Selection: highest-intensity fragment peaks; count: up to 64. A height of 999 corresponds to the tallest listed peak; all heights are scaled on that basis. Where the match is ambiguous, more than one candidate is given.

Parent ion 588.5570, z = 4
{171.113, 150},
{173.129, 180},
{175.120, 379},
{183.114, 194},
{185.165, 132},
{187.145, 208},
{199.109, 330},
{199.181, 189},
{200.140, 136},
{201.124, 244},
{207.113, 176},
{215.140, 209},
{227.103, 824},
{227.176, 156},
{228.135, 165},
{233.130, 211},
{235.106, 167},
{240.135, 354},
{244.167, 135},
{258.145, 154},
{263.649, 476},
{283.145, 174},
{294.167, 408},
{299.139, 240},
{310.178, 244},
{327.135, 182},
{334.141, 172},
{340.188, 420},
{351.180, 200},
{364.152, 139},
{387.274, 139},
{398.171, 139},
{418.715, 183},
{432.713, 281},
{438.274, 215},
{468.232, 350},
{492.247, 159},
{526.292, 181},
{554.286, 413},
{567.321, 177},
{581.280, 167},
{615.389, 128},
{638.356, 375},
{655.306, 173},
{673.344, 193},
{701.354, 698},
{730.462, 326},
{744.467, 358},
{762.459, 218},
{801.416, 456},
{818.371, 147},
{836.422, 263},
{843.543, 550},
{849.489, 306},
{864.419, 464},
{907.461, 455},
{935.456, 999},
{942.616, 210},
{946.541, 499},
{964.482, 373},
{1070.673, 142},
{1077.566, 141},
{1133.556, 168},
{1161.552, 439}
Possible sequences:
* RHPYFYAPELLYYAEKYK, probability 99%
Molecular formula: C116H159N25O28; Monoisotopic mass: 2350.1786 Da; Precursor mass error: +8.6 ppm; Matched intensity: 47%; Bonds covered: 13 of 17; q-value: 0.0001; Protein match: Albumin (ALB, Q6WDN9); Order not shown by the fragments: R1-H2, P3-Y4, P8-E9, Y17-K18
Explained peaks: 935.456 is b7 | 701.354 is b5 | 864.419 is b6 | 801.416 is y6 | 907.461 is a7 | 1161.552 is b9 | 340.188 is internal-PEL | 554.286 is b4 | 294.167 is b2 | 638.356 is y5 | 964.482 is y7 | 468.232 is b7²⁺ | 432.713 is b6²⁺ | 836.422 is a6 | 310.178 is y2 | 438.274 is y3 | 351.180 is b5²⁺ | 526.292 is a4 | 567.321 is y4 | 1133.556 is a9 | 581.280 is b9²⁺ | 492.247 is internal-YAEK | 1077.566 is y8 | 364.152 is internal-YAE | 398.171 is internal-YYA

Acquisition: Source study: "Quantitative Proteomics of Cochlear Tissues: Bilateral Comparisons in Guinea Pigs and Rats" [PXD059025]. Organisms in this study: Rattus norvegicus and Cavia porcellus. Recorded for this sample: run type: fraction series; material: cochlea (whole tissue); health: healthy; extract: SDS-PAGE in-gel trypsin digest; fraction: gel slice 4. The digest was prepared with trypsin. Tandem mass spectra were obtained on Q Exactive by means of HCD fragmentation.